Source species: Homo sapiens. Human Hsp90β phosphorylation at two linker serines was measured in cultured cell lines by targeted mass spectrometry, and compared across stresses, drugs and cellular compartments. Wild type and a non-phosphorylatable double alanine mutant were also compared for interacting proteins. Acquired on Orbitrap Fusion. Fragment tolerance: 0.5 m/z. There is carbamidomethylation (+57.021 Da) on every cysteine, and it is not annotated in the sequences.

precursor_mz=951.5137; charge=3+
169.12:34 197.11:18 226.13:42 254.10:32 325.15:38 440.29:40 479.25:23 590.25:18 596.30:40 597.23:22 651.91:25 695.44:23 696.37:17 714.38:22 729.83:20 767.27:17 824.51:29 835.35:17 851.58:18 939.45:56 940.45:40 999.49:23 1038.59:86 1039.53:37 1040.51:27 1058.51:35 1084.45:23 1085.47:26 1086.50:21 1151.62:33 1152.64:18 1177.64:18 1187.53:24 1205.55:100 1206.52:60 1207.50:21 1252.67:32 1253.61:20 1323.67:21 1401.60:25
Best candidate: K[Label:13C(6)15N(2)]LDSLTTSFGFPVGAATLVDEVGVDVAK[Label:13C(6)15N(2)] - very high
Calculated monoisotopic mass: 2851.5190 Da; Error: +0.1 ppm; Matched intensity: 71%; Bond coverage: 15 of 27; Protein's organism: Homo sapiens
Peak labels:
226.13: y2
325.15: y3
440.29: y4
596.30: y6
651.91: b12++
695.44: y7
729.83: b14++
824.51: y8 or y17++
851.58: b17++
939.45: y9
940.45: y9 isotope
1038.59: y10
1039.53: y10 isotope
1058.51: b10
1151.62: y11
1152.64: y11 isotope
1177.64: a11
1187.53: b11-H2O
1205.55: b11
1206.52: b11 isotope
1252.67: y12
1253.61: y12 isotope
1323.67: y13
1401.60: b13